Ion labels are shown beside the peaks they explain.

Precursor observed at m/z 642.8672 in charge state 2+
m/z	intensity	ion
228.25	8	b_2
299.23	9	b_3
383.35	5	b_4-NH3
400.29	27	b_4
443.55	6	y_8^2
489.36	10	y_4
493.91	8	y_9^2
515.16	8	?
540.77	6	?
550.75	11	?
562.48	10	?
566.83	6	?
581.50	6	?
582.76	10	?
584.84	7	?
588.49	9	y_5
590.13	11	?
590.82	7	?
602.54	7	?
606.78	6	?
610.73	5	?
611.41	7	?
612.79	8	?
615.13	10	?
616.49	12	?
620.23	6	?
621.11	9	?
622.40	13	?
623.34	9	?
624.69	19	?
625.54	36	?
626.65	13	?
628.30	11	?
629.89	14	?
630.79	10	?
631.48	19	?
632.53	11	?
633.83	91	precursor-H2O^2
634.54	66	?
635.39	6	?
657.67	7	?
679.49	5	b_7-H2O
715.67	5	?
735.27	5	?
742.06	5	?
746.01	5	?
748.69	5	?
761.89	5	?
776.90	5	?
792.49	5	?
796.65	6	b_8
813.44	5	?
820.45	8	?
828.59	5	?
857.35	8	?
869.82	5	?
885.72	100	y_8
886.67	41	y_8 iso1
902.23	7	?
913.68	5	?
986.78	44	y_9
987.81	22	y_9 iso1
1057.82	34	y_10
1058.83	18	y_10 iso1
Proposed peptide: NLATPSLVSNLR [90%]
Chemical formula: C55H97N17O18 | Calculated mass: 1283.7197 Da | Cleavages seen: 5 of 11 | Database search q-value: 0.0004 | Precursor neutral mass: 1283.720 Da

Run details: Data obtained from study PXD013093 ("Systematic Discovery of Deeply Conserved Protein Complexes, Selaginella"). The sample was prepared from Selaginella moellendorffii. The enzyme used for digestion was trypsin. Run on Orbitrap Fusion Lumos. Fragment masses are of low resolution, good to about 0.5 m/z.